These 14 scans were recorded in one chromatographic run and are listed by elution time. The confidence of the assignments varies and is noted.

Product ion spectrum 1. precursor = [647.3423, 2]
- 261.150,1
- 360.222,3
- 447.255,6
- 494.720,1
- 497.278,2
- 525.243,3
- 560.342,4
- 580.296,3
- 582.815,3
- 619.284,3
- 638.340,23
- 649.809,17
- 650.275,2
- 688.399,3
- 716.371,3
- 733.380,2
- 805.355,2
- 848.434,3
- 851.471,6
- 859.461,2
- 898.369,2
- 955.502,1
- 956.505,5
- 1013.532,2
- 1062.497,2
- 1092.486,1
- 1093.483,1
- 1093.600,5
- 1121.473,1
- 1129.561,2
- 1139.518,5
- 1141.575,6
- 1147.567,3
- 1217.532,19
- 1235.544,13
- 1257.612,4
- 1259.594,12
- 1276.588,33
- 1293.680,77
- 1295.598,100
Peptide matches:
  EANKYQISVNK [0.90]
Residues the ladder does not order: N3-K4, V9-N10
Peak assignments: y3 360.22; y4 447.26; y5 560.34; y6 688.40; y7 851.47; y9 1093.60; y10²⁺ 582.82; b10 1147.57; b10-H2O 1129.56; prec-H2O²⁺ 638.34; prec 1293.68

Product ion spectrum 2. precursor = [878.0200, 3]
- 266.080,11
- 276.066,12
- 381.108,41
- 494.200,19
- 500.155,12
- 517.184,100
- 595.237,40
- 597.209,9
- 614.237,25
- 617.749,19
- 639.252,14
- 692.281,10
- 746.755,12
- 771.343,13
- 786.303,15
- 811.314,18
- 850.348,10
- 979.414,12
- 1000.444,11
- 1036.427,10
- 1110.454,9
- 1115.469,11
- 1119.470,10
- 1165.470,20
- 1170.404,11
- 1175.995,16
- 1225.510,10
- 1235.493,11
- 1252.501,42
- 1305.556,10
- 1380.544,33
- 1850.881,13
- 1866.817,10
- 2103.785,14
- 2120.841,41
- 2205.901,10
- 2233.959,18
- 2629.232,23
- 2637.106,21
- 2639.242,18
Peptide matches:
  QC[Carbamidomethyl]NNPPPQN[Deamidated]GGSPC[Carbamidomethyl]SGPASETLDC[Carbamidomethyl]S [0.85]
Residues the ladder does not order: Q1-N4, P6-G11, P13-S15, P17-A18, S19-E20, T21-L22, C24-S25
Peak assignments: y2 266.08; y3 381.11; y5 595.24; y7 811.31; y9 979.41; y10 1036.43; y13 1380.54; b4 517.18; b5 614.24; b11 1165.47; b12 1252.50; b4-NH3 500.16; b5-NH3 597.21; b21-H2O 2120.84; int(DC[Carbamidomethyl]) 276.07

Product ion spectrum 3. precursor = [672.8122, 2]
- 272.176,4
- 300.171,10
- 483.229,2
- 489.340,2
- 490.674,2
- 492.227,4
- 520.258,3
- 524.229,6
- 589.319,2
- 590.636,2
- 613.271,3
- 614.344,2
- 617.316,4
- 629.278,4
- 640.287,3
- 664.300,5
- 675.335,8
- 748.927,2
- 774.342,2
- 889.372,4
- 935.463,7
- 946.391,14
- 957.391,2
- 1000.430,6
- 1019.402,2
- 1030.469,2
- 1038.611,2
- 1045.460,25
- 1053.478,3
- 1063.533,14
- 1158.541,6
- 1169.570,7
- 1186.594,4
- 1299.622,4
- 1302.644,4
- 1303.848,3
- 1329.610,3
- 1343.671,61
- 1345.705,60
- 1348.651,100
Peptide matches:
  WLVGEMH[Carbamidomethyl]C[Carbamidomethyl]QK [0.35]
  WLVGEMHC[Carbamidomethyl]QK[Carbamidomethyl] [0.25]
Too few site-determining ions to place the modification firmly.
Peak assignments (top candidate): y4 629.28; y6 889.37; y7 946.39; y8 1045.46; y9 1158.54; b2 300.17; a2 272.18; prec-NH3²⁺ 664.30

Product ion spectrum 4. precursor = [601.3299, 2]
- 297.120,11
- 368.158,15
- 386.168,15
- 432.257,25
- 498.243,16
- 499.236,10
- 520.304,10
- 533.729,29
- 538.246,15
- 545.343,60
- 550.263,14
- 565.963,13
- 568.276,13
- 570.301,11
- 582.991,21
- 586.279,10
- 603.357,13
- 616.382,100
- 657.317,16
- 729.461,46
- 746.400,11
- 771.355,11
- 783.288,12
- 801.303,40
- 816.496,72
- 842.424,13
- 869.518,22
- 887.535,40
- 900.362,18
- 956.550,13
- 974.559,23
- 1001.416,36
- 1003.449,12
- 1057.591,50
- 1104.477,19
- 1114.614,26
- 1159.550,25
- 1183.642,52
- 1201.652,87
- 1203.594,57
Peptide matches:
  SGT[Dehydrated]SASLAISGLR [0.50]
  SGTS[Dehydrated]ASLAISGLR [0.30]
  S[Dehydrated]GTSASLAISGLR [0.10]
Too few site-determining ions to place the modification firmly.
Peak assignments (top candidate): y4 432.26; y5 545.34; y6 616.38; y7 729.46; y8 816.50; y9 887.54; y10 974.56; y11 1057.59; y12 1114.61; b5 386.17; b7 586.28; b8 657.32; y9-H2O 869.52; y10-H2O 956.55; y11-H2O²⁺ 520.30; b4-H2O 297.12; b5-H2O 368.16; b7-H2O 568.28; prec 1201.65

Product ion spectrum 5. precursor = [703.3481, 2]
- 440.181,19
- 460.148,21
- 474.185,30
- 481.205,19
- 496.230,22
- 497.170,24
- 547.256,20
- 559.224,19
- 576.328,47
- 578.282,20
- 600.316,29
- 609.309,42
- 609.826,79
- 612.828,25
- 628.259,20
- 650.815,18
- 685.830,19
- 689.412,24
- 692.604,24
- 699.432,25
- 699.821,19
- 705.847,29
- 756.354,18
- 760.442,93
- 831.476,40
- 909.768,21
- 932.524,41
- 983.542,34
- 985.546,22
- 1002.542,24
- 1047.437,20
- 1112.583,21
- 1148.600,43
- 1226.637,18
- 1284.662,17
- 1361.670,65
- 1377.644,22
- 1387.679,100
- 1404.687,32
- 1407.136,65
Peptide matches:
  STSES[Dehydrated]TAALGC[Carbamidomethyl]LVK [0.30]
  STS[Dehydrated]ESTAALGC[Carbamidomethyl]LVK [0.25]
  ST[Dehydrated]SESTAALGC[Carbamidomethyl]LVK [0.15]
  S[Dehydrated]TSESTAALGC[Carbamidomethyl]LVK [0.10]
Too few site-determining ions to place the modification firmly.
Peak assignments (top candidate): y5 576.33; y6 689.41; y7 760.44; y8 831.48; y9 932.52; y12²⁺ 609.31; b5 474.19; b11 1047.44; y10-H2O 983.54; y11-H2O 1112.58; y12-H2O²⁺ 600.32; b7-H2O 628.26

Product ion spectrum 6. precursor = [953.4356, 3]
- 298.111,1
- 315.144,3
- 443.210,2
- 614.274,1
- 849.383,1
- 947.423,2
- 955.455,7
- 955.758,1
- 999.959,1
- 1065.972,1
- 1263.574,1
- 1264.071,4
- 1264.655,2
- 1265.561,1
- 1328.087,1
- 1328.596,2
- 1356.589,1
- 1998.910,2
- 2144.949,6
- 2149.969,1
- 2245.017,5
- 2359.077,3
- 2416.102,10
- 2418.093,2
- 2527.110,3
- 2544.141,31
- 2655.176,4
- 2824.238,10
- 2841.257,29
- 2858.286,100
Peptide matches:
  WQQGNVFSC[Carbamidomethyl]SVMHEALH[Carbamidomethyl]NHYTQK [0.10]
  WQQGNVFSC[Carbamidomethyl]SVMHEALHNH[Carbamidomethyl]YTQK [0.10]
  WQQGNVFSC[Carbamidomethyl]SVMH[Carbamidomethyl]EALHNHYTQK [0.10]
Too few site-determining ions to place the modification firmly.
Peak assignments (top candidate): y16 1998.91; y16²⁺ 999.96; y18 2245.02; y19 2359.08; y20 2416.10; y21 2544.14; b2 315.14; b3 443.21; b5 614.27; b8 947.42; b22²⁺ 1356.59; y21-NH3 2527.11; y21-H2O²⁺ 1263.57; y21-NH3²⁺ 1264.07; y22-NH3 2655.18; y22-NH3²⁺ 1328.09; prec 2858.29; y22-NH3²⁺+i 1328.60

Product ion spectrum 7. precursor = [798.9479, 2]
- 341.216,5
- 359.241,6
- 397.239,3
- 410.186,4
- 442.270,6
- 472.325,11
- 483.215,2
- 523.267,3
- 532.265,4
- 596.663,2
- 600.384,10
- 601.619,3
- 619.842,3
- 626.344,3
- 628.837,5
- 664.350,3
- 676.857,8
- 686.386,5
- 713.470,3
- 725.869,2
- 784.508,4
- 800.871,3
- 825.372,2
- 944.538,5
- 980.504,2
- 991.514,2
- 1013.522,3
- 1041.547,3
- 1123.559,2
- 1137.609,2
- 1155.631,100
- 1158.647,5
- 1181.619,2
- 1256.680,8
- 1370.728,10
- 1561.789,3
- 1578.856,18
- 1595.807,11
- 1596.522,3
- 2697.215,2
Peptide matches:
  ILNTPNC[Carbamidomethyl]ALQIVAR[Methyl] [0.85]
Residues the ladder does not order: P5-N6, V12-R14
Peak assignments: y3 359.24; y4 472.33; y5 600.38; y6 713.47; y7 784.51; y8 944.54; y10 1155.63; y11 1256.68; y11²⁺ 628.84; y12 1370.73; b3 341.22; b4 442.27; y9-NH3 1041.55; y11-H2O²⁺ 619.84; y12-H2O²⁺ 676.86

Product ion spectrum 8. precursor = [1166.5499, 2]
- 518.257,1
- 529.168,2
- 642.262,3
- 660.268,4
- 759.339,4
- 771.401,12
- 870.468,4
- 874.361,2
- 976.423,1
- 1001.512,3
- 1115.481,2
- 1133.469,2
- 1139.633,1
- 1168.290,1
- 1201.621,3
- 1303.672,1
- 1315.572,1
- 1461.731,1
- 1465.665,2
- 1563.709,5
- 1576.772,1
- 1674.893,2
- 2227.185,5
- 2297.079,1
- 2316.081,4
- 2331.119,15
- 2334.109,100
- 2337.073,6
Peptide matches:
  EGC[Carbamidomethyl]EAIVDTGTS[Dehydrated]LM[Oxidation]VGPVDEVR [0.25]
  EGC[Carbamidomethyl]EAIVDT[Dehydrated]GTSLM[Oxidation]VGPVDEVR [0.10]
  EGC[Carbamidomethyl]EAIVDTGT[Dehydrated]SLM[Oxidation]VGPVDEVR [0.05]
Too few site-determining ions to place the modification firmly.
Peak assignments (top candidate): y4 518.26; y7 771.40; y8 870.47; b6 660.27; b7 759.34; b8 874.36; b11 1133.47; b13 1315.57; b5-H2O 529.17; b6-H2O 642.26; b11-H2O 1115.48

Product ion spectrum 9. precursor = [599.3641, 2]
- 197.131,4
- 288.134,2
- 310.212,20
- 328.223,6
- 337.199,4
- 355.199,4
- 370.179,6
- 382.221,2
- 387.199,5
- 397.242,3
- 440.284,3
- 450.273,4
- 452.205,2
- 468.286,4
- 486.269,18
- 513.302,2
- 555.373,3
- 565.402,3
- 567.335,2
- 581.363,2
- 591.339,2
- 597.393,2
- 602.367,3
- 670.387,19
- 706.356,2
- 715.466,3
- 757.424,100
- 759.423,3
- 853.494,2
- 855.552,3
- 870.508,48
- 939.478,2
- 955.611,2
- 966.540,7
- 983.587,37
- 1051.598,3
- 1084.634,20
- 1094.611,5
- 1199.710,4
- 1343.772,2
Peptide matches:
  ITLLSALVET[Dehydrated]R [0.60]
  ITLLSALVE[Dehydrated]TR [0.30]
Too few site-determining ions to place the modification firmly.
Peak assignments (top candidate): y3 387.20; y4 486.27; y6 670.39; y7 757.42; y8 870.51; y9 983.59; y10 1084.63; b3 328.22; b2-H2O 197.13; b3-H2O 310.21; b6-H2O 581.36

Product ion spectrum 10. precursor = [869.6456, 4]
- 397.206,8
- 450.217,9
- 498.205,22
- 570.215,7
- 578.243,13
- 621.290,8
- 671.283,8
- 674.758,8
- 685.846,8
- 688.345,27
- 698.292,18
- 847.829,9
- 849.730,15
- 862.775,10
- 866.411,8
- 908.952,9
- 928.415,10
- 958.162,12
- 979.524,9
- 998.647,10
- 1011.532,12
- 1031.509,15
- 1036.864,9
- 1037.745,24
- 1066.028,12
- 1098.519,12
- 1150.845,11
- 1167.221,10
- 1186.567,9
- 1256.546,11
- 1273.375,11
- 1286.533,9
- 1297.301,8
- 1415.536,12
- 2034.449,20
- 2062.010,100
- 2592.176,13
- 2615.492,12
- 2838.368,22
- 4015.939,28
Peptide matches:
  SHC[Carbamidomethyl]IAEVEN[Ammonia-loss]DEM[Oxidation]PADLPSLAADFVESKDVC[Carbamidomethyl]K [0.35]
Peak assignments: y19 2062.01; y19²⁺ 1031.51; b6 698.29; b23²⁺ 1256.55; int(PADL) 397.21

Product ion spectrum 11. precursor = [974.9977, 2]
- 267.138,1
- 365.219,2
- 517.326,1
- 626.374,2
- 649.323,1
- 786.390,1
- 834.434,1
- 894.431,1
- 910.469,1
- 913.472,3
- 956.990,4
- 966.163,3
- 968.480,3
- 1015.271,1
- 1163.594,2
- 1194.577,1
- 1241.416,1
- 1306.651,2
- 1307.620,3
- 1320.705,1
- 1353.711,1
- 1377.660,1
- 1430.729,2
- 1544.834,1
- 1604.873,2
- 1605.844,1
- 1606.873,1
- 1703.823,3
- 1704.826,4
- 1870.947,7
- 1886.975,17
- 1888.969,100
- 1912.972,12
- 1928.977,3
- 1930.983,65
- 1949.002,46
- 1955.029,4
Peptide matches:
  RQAN[Deamidated]ELISFKNQSQER [0.20]
  RQ[Deamidated]ANELISFKNQSQER [0.20]
Too few site-determining ions to place the modification firmly.
Peak assignments (top candidate): b8 913.47; b12 1430.73

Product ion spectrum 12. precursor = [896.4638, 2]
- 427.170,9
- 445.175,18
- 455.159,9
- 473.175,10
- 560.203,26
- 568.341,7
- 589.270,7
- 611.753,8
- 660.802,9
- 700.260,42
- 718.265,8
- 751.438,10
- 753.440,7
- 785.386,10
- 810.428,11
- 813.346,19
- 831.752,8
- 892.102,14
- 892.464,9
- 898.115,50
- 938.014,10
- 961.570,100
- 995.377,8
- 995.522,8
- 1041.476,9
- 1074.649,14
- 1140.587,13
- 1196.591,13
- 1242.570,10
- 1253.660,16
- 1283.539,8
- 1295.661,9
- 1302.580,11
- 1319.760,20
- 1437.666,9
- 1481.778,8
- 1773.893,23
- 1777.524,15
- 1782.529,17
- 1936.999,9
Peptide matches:
  C[Pyro-carbamidomethyl]ESISGTLPISYQLLK [0.35]
Peak assignments: y6 751.44; y8 961.57; y9 1074.65; y12 1319.76; b4 473.18; b5 560.20; b7 718.27; b10 1041.48; b4-H2O 455.16; b7-H2O 700.26; b8-H2O 813.35; a4 445.18

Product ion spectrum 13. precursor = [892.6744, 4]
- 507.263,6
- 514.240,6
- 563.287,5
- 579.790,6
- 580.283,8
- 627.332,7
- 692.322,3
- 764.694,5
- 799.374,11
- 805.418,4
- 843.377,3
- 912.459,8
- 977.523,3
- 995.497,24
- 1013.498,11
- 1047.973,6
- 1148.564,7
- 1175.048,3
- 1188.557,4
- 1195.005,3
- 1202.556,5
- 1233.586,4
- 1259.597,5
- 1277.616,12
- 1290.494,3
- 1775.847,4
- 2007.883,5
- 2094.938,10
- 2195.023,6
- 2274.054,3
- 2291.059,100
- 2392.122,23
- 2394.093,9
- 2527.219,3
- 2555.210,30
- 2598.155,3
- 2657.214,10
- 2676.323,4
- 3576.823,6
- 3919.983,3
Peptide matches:
  HNVYIN[Deamidated]GITYTPVSSTNEKDMYSFLEDMGLK [0.85]
Residues the ladder does not order: H1-Y4, N6-G7, P12-V13, S15-M21, Y22-F24, D27-K31
Peak assignments: y5 563.29; y6 692.32; y7 805.42; y10 1202.56; y17 2007.88; y18 2094.94; y18²⁺ 1047.97; y20 2291.06; y21 2392.12; y22 2555.21; b4 514.24; b5 627.33; b7 799.37; b8 912.46; b9 1013.50; b9²⁺ 507.26; b11 1277.62; y20-NH3 2274.05; b9-H2O 995.50; b10-H2O²⁺ 579.79; b10-NH3²⁺ 580.28; b11-H2O 1259.60; b21-NH3²⁺ 1175.05; b23-H2O 2598.16

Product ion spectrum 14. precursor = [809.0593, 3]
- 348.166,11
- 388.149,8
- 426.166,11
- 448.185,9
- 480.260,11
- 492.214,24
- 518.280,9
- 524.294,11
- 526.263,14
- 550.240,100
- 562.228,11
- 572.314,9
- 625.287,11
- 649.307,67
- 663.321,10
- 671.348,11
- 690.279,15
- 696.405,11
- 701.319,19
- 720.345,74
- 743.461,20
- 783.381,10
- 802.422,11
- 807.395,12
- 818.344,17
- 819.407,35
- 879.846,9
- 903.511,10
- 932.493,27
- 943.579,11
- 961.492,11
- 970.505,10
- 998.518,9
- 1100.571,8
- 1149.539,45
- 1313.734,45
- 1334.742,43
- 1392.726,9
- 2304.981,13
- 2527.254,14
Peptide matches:
  [Carbamyl]-ANFDAQQFAGTWLLVAVGSAC[Carbamidomethyl]R [0.30]
Peak assignments: y5 550.24; y6 649.31; y7 720.35; y8 819.41; y9 932.49; b5 562.23; b6 690.28; b7 818.34; a3 348.17; int(NFDA) 448.19

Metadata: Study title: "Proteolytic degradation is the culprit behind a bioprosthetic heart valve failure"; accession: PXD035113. In terms of species, the sample is from Homo sapiens. Digestion protease: trypsin. These spectra were measured on maXis.